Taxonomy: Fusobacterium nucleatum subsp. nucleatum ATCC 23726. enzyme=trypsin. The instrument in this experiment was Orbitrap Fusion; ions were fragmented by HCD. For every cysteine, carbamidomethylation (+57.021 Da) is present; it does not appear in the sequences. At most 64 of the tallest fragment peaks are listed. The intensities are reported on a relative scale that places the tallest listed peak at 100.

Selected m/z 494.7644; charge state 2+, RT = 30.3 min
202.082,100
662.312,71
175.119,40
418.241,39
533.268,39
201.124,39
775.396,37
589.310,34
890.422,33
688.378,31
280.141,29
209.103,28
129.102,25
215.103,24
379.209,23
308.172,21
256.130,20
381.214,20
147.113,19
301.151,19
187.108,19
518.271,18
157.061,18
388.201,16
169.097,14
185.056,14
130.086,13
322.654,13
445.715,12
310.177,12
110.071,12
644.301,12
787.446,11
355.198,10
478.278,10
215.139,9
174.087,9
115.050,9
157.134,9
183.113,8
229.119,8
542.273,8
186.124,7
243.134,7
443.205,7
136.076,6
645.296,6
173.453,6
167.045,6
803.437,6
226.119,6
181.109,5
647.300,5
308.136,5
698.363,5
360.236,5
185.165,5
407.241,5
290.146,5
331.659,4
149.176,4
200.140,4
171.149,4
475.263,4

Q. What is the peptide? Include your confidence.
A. SNVVAHAYK
How sure: 99%
Lower-ranked matches: none close

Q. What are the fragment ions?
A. 110.071 (imm. H), 129.102 (y1-18), 130.086 (y1-17), 136.076 (imm. Y), 147.113 (y1), 174.087 (a2), 185.056 (b2-17), 202.082 (b2), 280.141 (AHA internal), 301.151 (b3), 308.172 (VAH internal), 310.177 (y2), 379.209 (VAHA internal), 381.214 (y3), 407.241 (VVAH internal), 443.205 (AHAY internal), 518.271 (y4), 589.310 (y5), 688.378 (y6), 787.446 (y7)

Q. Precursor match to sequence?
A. theoretical_mz=494.7642; error=+0.5 ppm.

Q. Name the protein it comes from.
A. Glycerol-3-phosphate responsive antiterminator (glpP, D5R9W6), residues 72 to 80.

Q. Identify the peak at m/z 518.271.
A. Identity of m/z 518.271: y4 - the last 4 residues (HAYK), charge 1+.

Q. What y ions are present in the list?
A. y1, y2, y3, y4, y5, y6 and y7.